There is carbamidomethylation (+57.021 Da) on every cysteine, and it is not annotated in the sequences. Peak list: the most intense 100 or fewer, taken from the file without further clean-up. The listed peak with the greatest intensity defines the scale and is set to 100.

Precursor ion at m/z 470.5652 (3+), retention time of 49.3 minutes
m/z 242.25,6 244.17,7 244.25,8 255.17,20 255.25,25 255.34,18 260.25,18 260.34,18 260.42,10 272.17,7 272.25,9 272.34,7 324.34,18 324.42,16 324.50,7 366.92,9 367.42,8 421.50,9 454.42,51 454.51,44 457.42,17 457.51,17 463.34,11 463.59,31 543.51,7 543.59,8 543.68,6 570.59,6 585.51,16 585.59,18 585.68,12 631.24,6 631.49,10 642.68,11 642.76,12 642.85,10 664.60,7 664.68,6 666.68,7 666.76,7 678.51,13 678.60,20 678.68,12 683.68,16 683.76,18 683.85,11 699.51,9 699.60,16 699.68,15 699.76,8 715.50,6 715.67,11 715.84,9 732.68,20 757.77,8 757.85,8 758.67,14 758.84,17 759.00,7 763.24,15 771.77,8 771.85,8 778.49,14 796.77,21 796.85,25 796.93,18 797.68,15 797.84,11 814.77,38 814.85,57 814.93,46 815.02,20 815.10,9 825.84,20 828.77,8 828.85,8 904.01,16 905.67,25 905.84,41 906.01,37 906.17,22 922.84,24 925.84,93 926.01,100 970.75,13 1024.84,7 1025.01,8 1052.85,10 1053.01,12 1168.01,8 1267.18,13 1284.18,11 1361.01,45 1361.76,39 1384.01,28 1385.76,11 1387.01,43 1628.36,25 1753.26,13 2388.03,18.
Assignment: DRGEGYFQVNPK
Confidence in the match: 0.45
Peak identities: 255.25 b2-NH3 | 272.25 b2 | 366.92 y6 2+ | 457.51 y4 | 585.51 y5 | 678.51 b6 | 715.50 y6-NH3

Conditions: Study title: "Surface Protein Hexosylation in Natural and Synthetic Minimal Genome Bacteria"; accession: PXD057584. Species in the dataset: Mycoplasmoides genitalium G37 and Mycoplasma mycoides subsp. capri str. GM12. Experimental condition: strain: JCVI-Syn3A; material: membrane-enriched cell fraction; genotype: synthetic minimal genome; medium: SP4 medium with 3 mg/mL maltose; time: stationary phase; extract: trypsin/Lys-C digest, C18 cleanup. Protein cleavage by trypsin. Instrument for these spectra: LTQ Orbitrap Velos Pro. Fragment m/z values are accurate only to about 0.5.